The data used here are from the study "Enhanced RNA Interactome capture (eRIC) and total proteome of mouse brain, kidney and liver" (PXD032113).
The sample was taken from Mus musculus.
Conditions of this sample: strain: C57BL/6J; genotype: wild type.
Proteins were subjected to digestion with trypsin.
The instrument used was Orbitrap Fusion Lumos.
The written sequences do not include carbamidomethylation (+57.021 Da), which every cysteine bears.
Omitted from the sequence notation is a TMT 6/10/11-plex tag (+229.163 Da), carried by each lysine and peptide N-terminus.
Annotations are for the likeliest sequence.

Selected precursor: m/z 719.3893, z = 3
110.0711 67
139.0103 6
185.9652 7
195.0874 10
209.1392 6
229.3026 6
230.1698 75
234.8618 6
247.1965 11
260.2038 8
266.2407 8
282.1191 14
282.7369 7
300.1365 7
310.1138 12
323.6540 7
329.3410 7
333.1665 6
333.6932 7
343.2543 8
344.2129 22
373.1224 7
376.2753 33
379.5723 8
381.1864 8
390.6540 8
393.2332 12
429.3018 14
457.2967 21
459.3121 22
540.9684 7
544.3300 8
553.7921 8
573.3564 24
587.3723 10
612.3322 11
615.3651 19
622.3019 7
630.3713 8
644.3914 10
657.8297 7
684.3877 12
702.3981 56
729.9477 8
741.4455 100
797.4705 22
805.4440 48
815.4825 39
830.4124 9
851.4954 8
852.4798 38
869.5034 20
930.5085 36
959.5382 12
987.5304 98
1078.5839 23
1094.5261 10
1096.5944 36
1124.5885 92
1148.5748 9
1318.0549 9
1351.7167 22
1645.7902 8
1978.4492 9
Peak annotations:
imm(H)	110.0711
internal GH	195.0874
tag ion	230.1698
internal N[+0.9840]GH	310.1138
b(1)	344.2129
y(1)	376.2753
a(2)	429.3018
b(2)	457.2967
y(2)-CH4SO	459.3121
b(3)	544.3300
b(9)-H2O(2+)	553.7921
y(3)-CH4SO	573.3564
a(4)	587.3723
b(10)(2+)	612.3322
b(4)	615.3651
y(4)-CH4SO	644.3914
b(5)-H2O	684.3877
b(5)	702.3981
y(5)-CH4SO	741.4455
b(6)-H2O	797.4705
y(5)	805.4440
b(6)	815.4825
y(6)-CH4SO	869.5034
b(7)	930.5085
a(8)	959.5382
b(8)	987.5304
prec(2+)	1078.5839
a(9)	1096.5944
b(9)	1124.5885
b(11)	1351.7167
First choice: NISASIN[+0.9840]GHVQPANM[+15.9949]K
Assignment confidence: 0.85
Also possible: NISASIN[+0.9840]GHVQP[+15.9949]ANMK (confidence 0.10)
Mods: deamidation on N7 and oxidation on M15
Chemical formula: C86[13C]8H156N24[15N]2O29S
Intensity explained: 77%
Bonds covered: 12 of 15
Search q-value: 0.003
Protein: Protein bicaudal C homolog 1 (Bicc1, Q99MQ1)
Location: 567-582
Neutral mass: 2155.146 Da